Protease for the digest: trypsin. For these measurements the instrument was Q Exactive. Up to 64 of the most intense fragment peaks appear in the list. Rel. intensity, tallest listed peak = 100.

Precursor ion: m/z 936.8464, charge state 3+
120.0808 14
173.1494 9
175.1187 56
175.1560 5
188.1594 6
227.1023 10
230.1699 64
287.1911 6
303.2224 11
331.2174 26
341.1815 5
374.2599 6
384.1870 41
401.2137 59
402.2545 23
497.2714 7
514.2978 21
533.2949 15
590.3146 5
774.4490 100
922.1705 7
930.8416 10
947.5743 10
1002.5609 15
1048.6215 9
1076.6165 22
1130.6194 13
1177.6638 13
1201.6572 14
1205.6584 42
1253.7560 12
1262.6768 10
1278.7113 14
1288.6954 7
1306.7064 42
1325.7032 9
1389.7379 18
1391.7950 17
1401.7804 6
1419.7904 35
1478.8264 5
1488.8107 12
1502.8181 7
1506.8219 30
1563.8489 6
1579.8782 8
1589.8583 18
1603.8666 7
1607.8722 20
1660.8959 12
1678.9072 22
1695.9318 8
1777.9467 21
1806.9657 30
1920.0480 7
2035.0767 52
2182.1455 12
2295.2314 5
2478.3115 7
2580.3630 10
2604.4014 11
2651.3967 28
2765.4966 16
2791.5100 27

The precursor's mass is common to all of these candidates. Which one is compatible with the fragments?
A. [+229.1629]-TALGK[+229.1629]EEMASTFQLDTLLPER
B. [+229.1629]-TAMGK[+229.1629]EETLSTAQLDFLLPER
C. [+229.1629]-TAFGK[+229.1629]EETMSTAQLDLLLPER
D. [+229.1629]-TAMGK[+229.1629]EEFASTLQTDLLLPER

The answer is [+229.1629]-TAMGK[+229.1629]EETLSTAQLDFLLPER, option B.

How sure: near certain
Labelled peaks: 175.1187 is y1, 401.2137 is y3, 514.2978 is y4, 774.4490 is y6, 1002.5609 is y8, 1130.6194 is y9, 1201.6572 is y10, 1389.7379 is y12, 1502.8181 is y13, 1603.8666 is y14, 2478.3115 is y20, 331.2174 is b1, 402.2545 is b2, 533.2949 is b3, 590.3146 is b4, 947.5743 is b5, 1076.6165 is b6, 1205.6584 is b7, 1306.7064 is b8, 1419.7904 is b9, 1506.8219 is b10, 1607.8722 is b11, 1678.9072 is b12, 1806.9657 is b13, 1920.0480 is b14, 2035.0767 is b15, 2182.1455 is b16, 2295.2314 is b17, 384.1870 is y3-NH3, 497.2714 is y4-NH3, 1288.6954 is b8-H2O, 1401.7804 is b9-H2O, 1488.8107 is b10-H2O, 1589.8583 is b11-H2O, 1660.8959 is b12-H2O, 303.2224 is a1, 374.2599 is a2, 1048.6215 is a6, 1177.6638 is a7, 1278.7113 is a8, 1391.7950 is a9, 1478.8264 is a10, 1579.8782 is a11, 930.8416 is prec-H2O+++, 227.1023 is int(PE), 120.0808 is Imm-F, 230.1699 is tag ion